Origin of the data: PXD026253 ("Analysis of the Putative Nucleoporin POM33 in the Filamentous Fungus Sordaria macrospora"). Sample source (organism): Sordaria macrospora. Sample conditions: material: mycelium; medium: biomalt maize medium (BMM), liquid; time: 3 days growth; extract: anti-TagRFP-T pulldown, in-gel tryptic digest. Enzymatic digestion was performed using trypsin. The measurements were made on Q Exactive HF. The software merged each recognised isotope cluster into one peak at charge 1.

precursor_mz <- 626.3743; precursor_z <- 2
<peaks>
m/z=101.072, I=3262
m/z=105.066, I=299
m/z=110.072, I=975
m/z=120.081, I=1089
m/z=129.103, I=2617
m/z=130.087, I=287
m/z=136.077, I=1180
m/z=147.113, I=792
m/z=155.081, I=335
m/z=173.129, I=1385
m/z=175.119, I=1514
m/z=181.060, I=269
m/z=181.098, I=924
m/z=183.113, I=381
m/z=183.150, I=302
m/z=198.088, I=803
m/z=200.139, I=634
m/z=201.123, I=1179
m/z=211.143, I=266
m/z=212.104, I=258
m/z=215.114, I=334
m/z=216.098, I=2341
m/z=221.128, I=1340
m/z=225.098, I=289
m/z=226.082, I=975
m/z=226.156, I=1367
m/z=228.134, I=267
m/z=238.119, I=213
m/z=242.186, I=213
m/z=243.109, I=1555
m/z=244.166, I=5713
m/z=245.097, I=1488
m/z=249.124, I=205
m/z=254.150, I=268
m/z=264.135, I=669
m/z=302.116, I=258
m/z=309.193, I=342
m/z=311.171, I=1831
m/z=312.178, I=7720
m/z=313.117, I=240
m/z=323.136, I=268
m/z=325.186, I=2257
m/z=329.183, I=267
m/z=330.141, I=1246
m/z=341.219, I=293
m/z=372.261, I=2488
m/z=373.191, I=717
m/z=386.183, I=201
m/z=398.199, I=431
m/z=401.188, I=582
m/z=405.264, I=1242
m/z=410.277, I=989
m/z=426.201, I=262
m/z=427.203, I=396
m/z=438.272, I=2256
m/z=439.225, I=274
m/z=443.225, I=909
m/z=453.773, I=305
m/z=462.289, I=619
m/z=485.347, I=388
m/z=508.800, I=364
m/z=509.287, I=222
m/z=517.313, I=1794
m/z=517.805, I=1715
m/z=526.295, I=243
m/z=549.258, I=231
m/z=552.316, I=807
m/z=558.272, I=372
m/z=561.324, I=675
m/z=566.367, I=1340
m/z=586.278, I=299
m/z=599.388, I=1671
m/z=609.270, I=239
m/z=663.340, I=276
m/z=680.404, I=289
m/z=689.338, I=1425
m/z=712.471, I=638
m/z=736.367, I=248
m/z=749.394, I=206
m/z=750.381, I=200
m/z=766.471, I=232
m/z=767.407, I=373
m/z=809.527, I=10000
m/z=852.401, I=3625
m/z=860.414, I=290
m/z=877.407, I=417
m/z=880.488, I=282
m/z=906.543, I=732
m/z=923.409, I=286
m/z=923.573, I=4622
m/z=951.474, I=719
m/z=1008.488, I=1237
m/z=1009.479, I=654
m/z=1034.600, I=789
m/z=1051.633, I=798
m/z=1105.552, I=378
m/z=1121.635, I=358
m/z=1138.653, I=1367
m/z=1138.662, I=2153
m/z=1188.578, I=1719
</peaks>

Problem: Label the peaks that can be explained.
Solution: 809.527 = y7+; 244.166 = y2+; 923.573 = y8+; 101.072 = imm. Q; 129.103 = y1-H2O+; 372.261 = y3+; 216.098 = int SQ; 325.186 = int NPL; 438.272 = int PLNI; 1138.662 = y10+; 311.171 = b3-H2O+; 517.805 = y9-NH3++; 599.388 = y5+; 243.109 = int QN; 173.129 = a2+; 226.156 = y2-H2O+; 566.367 = int PLNIK; 330.141 = int SQN; 405.264 = y7++; 201.123 = b2+; 443.225 = b4+; 198.088 = int SQ-H2O; 1051.633 = y9+; 147.113 = y1+; 1034.600 = y9-NH3+; 906.543 = y8-NH3+; 561.324 = y10-NH3++; 712.471 = y6+; 200.139 = int LN-CO; 462.289 = y8++; 485.347 = y4+; 183.113 = b2-H2O+; 767.407 = b7+; 1121.635 = y10-NH3+; 215.114 = int QN-CO; 453.773 = y8-NH3++; 183.150 = int PL-CO; 341.219 = int LNI; 130.087 = y1-NH3+; 880.488 = b8+; 228.134 = int LN; 329.183 = b3+; 211.143 = int PL; 426.201 = b4-NH3+; 212.104 = int NP; 242.186 = int IK; 749.394 = b7-H2O+; 750.381 = b7-NH3+

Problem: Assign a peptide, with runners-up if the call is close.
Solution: ISQNPLNIKPK (prob. 0.99)

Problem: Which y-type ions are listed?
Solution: y1, y2, y3, y4, y5, y6, y7, y8, y9 and y10.

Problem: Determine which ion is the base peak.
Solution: The peak at m/z 809.527 belongs to y7+, i.e. the last 7 residues (PLNIKPK), charge 1+.